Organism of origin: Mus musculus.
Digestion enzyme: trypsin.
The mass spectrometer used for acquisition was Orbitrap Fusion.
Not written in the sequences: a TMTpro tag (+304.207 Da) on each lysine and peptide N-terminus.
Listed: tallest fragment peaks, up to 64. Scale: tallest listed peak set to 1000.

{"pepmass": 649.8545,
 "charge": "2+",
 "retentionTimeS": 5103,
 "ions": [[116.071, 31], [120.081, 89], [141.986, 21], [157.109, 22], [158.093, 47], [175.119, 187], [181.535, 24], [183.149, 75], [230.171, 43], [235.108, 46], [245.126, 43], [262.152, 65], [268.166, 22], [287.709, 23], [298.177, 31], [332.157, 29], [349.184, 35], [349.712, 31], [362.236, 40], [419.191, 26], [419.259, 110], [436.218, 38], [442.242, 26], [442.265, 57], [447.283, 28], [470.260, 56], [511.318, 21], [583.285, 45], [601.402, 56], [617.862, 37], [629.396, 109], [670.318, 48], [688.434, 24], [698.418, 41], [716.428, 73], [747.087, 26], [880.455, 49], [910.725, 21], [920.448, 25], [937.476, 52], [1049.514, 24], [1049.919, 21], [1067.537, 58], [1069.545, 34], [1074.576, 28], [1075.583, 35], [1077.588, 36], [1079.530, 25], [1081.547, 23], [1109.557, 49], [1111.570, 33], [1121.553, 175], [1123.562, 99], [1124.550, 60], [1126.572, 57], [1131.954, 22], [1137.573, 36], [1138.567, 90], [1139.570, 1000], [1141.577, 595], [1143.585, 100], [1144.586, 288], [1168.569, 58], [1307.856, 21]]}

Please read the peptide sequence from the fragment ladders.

Precursor (2+) at m/z 649.8545: neutral mass 1297.694 Da.

y series, C-terminal end first, starting from the mass of water plus a proton (19.018):
y1 175.119: +156.101 = R
y2 262.152: +87.033 = S
y3 349.184: +87.032 = S
y4 436.218: +87.034 = S
y5 583.285: +147.067 = F
y6 670.318: +87.033 = S
y8 880.455: +210.137 = a mass that would fit L/I + P
y9 937.476: +57.021 = G
What remains between the final y ion and the whole peptide (MH+)? 361.23 = G with the terminal +304.21

b series, N-terminal end first, starting from the mass of a proton (1.007):
b1 362.236: +361.229 = G with the terminal +304.21
b2 419.259: +57.023 = G
b4 629.396: +210.137 = a mass that would fit L/I + P
b5 716.428: +87.032 = S

From these steps alone: GG[210.137 Da]SFSSSR.

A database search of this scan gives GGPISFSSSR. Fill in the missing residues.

The gap of 210.137 is PI, calculated 210.137.
Calculated mass 1297.695 Da; observed 1297.694 Da.

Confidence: high
Annotated peaks: y1 = 175.119, b2 = 419.259, b4 = 629.396, Imm-F = 120.081, b5 = 716.428, y2 = 262.152, a4 = 601.402, y9 = 937.476, y8 = 880.455, y6 = 670.318, y1-17 = 158.093, y5 = 583.285, y2-17 = 245.126, b5-18 = 698.418, b1 = 362.236, y4 = 436.218, y3 = 349.184, internal-PIS = 298.177, y3-17 = 332.157, y4-17 = 419.191, y9-17 = 920.448, a5 = 688.434, internal-GPI = 268.166, y1-18 = 157.109